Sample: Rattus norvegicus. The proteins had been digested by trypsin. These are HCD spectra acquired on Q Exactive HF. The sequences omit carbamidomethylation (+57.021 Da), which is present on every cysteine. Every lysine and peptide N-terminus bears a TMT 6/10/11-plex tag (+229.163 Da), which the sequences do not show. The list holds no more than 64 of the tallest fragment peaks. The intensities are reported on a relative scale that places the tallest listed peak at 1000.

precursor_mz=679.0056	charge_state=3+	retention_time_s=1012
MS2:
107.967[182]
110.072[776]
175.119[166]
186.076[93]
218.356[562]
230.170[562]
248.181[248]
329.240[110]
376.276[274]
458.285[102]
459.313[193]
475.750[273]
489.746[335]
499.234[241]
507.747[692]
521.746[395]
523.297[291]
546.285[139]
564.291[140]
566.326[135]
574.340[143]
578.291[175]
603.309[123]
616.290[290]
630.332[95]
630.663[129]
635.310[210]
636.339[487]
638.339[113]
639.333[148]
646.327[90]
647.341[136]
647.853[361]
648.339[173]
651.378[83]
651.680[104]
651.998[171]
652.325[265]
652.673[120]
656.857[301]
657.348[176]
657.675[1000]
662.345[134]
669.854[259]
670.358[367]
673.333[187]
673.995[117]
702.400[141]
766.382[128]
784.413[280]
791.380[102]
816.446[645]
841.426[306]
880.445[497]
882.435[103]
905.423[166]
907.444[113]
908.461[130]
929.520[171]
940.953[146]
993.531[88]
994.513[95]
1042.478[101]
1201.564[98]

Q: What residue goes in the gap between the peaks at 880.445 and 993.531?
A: The interval measures 113.086 and matches leucine or isoleucine (L/I), residue mass 113.084.

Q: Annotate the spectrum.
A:
376.276 y1
638.339 y3
880.445 y5
993.531 y6
329.240 b1
458.285 b2
791.380 b5
905.423 b6
1042.478 b7
521.746 b7^2
578.291 b8^2
635.310 b9^2
459.313 y2-CH4SO
574.340 y3-CH4SO
702.400 y4-CH4SO
816.446 y5-CH4SO
841.426 b6-CH4SO
657.675 parent-CH4SO^3
673.333 parent-NH3^3
110.072 H immonium
230.170 cleaved tag

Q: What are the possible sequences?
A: VEEGM(ox)NHINQDM(ox)K
Match confidence: almost certain

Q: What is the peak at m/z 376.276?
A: It is y1 at m/z 376.276: the last residue (K), charge 1+.

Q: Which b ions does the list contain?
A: b1, b2, b5, b6, b7, b8 and b9.

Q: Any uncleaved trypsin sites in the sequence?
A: No.

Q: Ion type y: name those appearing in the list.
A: y1, y3, y5 and y6.